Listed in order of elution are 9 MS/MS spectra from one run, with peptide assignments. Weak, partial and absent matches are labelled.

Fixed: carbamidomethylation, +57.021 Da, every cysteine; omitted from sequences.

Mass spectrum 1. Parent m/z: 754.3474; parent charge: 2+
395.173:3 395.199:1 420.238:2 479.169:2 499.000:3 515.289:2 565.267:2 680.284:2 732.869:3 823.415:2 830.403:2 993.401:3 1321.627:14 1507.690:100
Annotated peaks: y5 515.289, y8 830.403, y12 1321.627, b9 993.401, prec 1507.690
Interpretation: ADYGRN[Deamidated]NSNATAPR, weak, 40% or ADYGRNNSN[Deamidated]ATAPR, very weak, 10%
Positional isomers that this scan does not fully resolve.

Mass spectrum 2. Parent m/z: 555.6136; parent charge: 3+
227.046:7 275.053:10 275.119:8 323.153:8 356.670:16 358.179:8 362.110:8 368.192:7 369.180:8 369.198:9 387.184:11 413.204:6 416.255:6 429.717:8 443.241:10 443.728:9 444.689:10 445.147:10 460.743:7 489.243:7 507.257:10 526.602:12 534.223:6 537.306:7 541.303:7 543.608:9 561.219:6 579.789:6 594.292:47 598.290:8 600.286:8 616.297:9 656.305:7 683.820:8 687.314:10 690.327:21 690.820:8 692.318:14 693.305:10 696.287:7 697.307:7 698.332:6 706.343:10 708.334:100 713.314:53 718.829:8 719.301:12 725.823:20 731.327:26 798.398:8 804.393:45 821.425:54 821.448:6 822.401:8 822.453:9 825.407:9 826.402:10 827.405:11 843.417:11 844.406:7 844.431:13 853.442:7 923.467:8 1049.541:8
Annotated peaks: y4 507.257, y5 594.292, y6 708.334, y7 821.425, y9 1049.541, b3 387.184, b5 616.297, b6 731.327, b7 844.406, b10++ 579.789, y4-H2O 489.243, y6-H2O 690.327, y7-NH3 804.393, b3-H2O 369.180, b5-H2O 598.290, b6-H2O 713.314, b7-H2O 826.402
Interpretation: Q[Deamidated]KETQDLLNSCTVK, strong, 85% or QKETQ[Deamidated]DLLNSCTVK, very weak, 10%
Positional isomers that this scan does not fully resolve.

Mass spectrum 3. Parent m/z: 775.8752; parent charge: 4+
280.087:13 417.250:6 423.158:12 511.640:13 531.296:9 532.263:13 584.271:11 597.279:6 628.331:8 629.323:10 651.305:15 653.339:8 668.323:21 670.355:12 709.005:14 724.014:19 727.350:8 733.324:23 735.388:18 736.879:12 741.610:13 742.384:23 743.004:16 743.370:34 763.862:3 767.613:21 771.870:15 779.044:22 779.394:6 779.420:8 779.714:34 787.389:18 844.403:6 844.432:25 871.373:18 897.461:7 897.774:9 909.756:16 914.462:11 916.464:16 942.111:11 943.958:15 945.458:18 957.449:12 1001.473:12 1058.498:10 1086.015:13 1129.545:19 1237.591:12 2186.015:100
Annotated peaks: y4 417.250, y5 531.296, y6 628.331, y7 742.384, y9 914.462, b11++ 651.305, b17++ 943.958, b18++ 1001.473, b19++ 1058.498, b21++ 1129.545, y9-NH3 897.461, b7-H2O 735.388, b13-H2O++ 727.350
Interpretation: TTAQIHTNYRDGLDVNSN[Deamidated]NAATNPNGVNK, weak, 50% or TTAQ[Deamidated]IHTNYRDGLDVNSNNAATNPNGVNK, very weak, 10% or TTAQIHTNYRDGLDVNSNNAATNPN[Deamidated]GVNK, very weak, 5% or TTAQIHTNYRDGLDVN[Deamidated]SNNAATNPNGVNK, very weak, 5%
Positional isomers that this scan does not fully resolve.

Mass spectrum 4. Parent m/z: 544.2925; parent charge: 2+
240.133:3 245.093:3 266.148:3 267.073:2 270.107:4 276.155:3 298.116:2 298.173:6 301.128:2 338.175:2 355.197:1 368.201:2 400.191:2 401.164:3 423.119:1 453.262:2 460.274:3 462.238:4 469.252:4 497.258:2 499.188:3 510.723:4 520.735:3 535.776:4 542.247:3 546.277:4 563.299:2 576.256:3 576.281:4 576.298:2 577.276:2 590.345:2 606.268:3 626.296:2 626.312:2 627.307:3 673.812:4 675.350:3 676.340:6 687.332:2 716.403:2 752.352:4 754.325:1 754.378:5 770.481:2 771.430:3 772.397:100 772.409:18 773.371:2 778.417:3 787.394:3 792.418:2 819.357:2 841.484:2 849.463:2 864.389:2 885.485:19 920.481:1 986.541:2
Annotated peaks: y2 276.155, y3 462.238, y4 576.281, y5 675.350, y5++ 338.175, y6 772.397, y7 885.485, y8 986.541, y6-H2O 754.378, b3-H2O 298.173, prec-NH3++ 535.776, NW internal 301.128, PVNWE internal 626.296
Interpretation: TTIPVNWEK, very strong, 99%

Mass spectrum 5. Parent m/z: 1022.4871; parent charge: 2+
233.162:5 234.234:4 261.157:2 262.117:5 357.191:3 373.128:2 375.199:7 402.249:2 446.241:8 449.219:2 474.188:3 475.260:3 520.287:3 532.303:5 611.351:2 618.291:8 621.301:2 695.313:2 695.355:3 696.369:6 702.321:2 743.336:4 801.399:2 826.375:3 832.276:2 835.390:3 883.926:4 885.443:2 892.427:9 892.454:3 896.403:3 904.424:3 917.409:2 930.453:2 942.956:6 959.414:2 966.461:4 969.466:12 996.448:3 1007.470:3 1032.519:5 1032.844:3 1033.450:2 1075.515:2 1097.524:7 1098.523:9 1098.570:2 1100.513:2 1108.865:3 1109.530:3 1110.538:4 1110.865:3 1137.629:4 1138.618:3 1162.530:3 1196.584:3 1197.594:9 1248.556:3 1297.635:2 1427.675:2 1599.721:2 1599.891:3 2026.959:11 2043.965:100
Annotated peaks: y3 402.249, y8 969.466, y9 1097.524, y10 1196.584, y11 1297.635, y15++ 835.390, b2 262.117, b3 375.199, b4 446.241, b6 618.291, b10 1075.515, b11 1162.530, y15-H2O++ 826.375, b3-H2O 357.191, prec 2043.965, y9 M+1 1098.523
Interpretation: NFIAGDETVQSTSYEINR, very strong, 99%

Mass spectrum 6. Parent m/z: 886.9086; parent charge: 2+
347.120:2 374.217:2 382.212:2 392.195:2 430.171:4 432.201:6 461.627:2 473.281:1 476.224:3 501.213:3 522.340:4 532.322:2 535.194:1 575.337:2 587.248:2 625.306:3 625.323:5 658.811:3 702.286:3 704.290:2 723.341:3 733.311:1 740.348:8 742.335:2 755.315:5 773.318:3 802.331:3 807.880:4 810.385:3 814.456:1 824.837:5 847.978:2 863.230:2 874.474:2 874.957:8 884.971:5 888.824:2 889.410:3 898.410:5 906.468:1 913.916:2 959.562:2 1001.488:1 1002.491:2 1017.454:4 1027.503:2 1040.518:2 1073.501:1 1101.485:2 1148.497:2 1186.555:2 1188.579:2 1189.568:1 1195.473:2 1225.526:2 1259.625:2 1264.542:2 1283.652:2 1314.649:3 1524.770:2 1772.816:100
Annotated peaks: y3 374.217, y5 625.323, y6 740.348, y10 1186.555, y13++ 807.880, b5 587.248, b6 702.286, b7 773.318, b10 1148.497, y12-NH3++ 742.335, b7-H2O 755.315, prec 1772.816
Interpretation: GTNWQDAIFN[Deamidated]NHAQR, moderate, 80%

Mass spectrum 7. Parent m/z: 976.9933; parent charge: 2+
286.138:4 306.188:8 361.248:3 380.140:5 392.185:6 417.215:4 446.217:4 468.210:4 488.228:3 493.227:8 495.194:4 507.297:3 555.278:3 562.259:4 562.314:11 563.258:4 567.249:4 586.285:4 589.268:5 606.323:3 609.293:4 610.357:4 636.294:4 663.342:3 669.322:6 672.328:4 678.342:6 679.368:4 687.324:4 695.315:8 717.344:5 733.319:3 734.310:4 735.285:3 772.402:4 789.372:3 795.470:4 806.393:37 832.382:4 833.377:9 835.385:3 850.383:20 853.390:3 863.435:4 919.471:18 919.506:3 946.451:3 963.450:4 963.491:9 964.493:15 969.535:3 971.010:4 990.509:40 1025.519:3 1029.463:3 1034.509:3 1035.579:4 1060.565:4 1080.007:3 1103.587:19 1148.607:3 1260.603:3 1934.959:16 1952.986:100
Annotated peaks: y6 562.314, y8 806.393, y9 919.471, y10 990.509, y11 1103.587, b3 392.185, b4 493.227, b8 850.383, b9 963.491, b10 1034.509, y8-NH3 789.372, y16-H2O++ 772.402, b5-H2O 589.268, b7-H2O 733.319, b7-NH3 734.310, b8-H2O 832.382, b8-NH3 833.377, b9-NH3 946.451, prec 1952.986
Interpretation: LDYTNSGVIAIEN[Deamidated]GSLTGK, strong, 85%

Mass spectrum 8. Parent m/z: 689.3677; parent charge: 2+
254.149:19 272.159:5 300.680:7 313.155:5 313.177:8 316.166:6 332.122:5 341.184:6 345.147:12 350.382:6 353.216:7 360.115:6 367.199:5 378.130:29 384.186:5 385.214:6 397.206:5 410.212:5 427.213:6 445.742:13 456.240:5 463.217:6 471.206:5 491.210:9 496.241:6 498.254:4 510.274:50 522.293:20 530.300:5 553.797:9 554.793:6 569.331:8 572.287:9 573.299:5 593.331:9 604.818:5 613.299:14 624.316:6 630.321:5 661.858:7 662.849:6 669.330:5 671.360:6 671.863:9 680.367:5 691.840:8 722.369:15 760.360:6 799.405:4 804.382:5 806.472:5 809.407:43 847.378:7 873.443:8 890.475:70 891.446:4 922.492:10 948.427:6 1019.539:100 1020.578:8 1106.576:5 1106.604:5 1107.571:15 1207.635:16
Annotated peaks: y4 522.293, y5 593.331, y6 722.369, y7 809.407, y8 922.492, y9 1019.539, y9++ 510.274, y10 1106.576, y10++ 553.797, y11 1207.635, b3 272.159, b5 456.240, b6 569.331, b3-H2O 254.149, b4-H2O 341.184, prec-H2O++ 680.367, PISEA internal 498.254
Interpretation: GITSPISEADFIK, very strong, 99%

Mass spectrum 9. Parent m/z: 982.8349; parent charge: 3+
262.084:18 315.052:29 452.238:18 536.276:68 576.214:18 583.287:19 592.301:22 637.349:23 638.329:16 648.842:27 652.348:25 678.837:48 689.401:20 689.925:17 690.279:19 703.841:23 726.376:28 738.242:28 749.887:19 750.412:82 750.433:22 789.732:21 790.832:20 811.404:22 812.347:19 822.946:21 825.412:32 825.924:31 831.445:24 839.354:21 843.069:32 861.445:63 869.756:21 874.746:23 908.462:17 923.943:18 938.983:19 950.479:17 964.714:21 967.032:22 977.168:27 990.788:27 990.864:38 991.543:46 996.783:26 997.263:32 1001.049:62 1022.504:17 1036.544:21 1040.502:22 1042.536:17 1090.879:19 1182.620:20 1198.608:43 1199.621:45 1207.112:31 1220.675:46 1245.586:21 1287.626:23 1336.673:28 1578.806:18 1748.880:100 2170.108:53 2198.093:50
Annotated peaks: no ion series assigned
Interpretation: unidentified

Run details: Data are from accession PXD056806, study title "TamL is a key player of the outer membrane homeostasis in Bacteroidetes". The sample under study is from Flavobacterium johnsoniae. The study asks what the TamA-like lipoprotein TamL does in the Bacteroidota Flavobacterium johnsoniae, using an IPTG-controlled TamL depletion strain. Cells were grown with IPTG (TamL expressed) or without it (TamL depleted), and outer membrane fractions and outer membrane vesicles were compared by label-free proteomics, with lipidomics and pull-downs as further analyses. Conditions of this sample: medium: CYE medium. Proteins were subjected to digestion with trypsin. Instrument | timsTOF Pro.